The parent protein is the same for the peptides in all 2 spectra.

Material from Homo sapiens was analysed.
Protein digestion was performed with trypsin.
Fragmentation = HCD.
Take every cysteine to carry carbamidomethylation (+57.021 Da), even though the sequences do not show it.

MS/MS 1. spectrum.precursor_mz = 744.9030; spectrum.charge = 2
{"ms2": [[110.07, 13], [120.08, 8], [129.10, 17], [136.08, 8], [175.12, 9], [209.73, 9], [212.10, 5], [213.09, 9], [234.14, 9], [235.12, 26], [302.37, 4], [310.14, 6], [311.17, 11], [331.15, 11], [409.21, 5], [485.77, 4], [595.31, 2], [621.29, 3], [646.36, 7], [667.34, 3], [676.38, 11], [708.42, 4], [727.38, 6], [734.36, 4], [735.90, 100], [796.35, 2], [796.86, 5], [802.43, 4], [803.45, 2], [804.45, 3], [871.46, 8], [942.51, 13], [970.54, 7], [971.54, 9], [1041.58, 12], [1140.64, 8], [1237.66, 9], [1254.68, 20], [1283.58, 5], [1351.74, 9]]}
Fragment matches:
175.12	y1 +R
595.31	y5
708.42	y6 +I
871.46	y7 +Y
942.51	y8 +A
1041.58	y9 +V
1140.64	y10 +V
1254.68	y11 +N
1351.74	y12 +P
676.38	y12(2+)
235.12	b2 +HP
1237.66	y11-NH3
331.15	b3-H2O
735.90	precursor-H2O(2+)
212.10	PN internal
311.17	PNV internal
110.07	H immonium
136.08	Y immonium
Best hit: HPNVVAYIGSYLR
Probability correct: 99%

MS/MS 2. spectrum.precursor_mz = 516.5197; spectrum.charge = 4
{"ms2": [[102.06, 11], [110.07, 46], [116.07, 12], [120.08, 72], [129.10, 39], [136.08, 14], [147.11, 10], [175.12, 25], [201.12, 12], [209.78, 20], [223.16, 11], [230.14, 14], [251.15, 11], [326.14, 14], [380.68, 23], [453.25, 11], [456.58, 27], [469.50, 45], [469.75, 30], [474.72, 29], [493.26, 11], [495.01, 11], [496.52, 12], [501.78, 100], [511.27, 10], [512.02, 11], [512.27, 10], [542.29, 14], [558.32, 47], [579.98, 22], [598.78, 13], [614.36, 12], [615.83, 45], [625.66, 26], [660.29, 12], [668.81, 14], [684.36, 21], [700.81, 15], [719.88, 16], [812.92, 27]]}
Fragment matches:
175.12	y1 +R
230.14	y3(2+) +QR
453.25	y7(2+)
501.78	y8(2+) +P
558.32	y9(2+) +L
615.83	y10(2+) +D
684.36	y11(2+) +H
456.58	y11(3+)
719.88	y12(2+) +A
812.92	y13(2+) +W
542.29	y13(3+)
579.98	y14(3+) +I
625.66	y15(3+) +H
469.50	y15(4+)
326.14	b3 +STH
474.72	b8(2+)
493.26	y8-NH3(2+)
512.02	precursor-H2O(4+)
512.27	precursor-NH3(4+)
223.16	HI-CO internal
251.15	HI internal
102.06	E immonium
110.07	H immonium
120.08	F immonium
469.75	y15(4+) iso1
Best hit: STHIWAHDLPGLFEQRR
Probability correct: 99%

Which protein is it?
Mitogen-activated protein kinase kinase kinase kinase 2 (MAP4K2, Q12851).

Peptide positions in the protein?
HPNVVAYIGSYLR (70-82), STHIWAHDLPGLFEQRR (547-563).

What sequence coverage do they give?
Coverage by residue: 30 of 820 (4%).